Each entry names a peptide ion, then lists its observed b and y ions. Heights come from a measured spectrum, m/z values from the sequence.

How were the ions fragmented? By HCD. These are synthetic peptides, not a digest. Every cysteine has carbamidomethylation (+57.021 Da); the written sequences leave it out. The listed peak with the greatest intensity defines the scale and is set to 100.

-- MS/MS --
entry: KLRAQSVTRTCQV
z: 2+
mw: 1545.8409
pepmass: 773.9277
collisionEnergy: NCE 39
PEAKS
246.145 = 11 "y2", 398.287 = 33 "b3", 406.175 = 15 "y3", 520.820 = 15 "b9++", 651.359 = 33 "b11++",
653.338 = 22 "y11++", 709.880 = 27 "y12++", 715.388 = 13 "b12++", 764.372 = 18 "y6", 783.484 = 25 "b7",
863.440 = 20 "y7", 884.531 = 16 "b8", 950.472 = 49 "y8", 1078.531 = 36 "y9", 1149.568 = 100 "y10"

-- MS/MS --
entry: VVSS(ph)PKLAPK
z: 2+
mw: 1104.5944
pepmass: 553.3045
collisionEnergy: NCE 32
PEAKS
147.113 = 41 "y1", 199.144 = 85 "b2", 244.166 = 100 "y2", 286.176 = 5 "b3", 315.203 = 25 "y3",
327.221 = 9 "y6++", 410.720 = 6 "y7++", 428.287 = 18 "y4", 454.236 = 35 "y8++", 503.770 = 58 "y9++",
653.434 = 63 "y6", 678.322 = 7 "b6", 791.406 = 11 "b7", 820.433 = 10 "y7", 862.443 = 66 "b8",
907.465 = 64 "y8", 1006.533 = 7 "y9"

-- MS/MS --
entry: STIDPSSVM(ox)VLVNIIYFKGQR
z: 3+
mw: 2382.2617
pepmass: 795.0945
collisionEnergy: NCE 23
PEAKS
189.087 = 24 "b2", 302.171 = 4 "b3", 360.199 = 1 "y3", 417.198 = 39 "b4", 514.251 = 1 "b5",
635.362 = 2 "y5", 688.315 = 1 "b7", 725.432 = 1 "y12++", 787.383 = 1 "b8", 798.426 = 2 "y6",
798.950 = 7 "y13++", 848.484 = 4 "y14++", 892.000 = 4 "y15++", 911.510 = 1 "y7", 935.516 = 5 "y16++",
984.043 = 100 "y17++", 1041.556 = 51 "y18++", 1098.098 = 17 "y19++", 1138.637 = 1 "y9"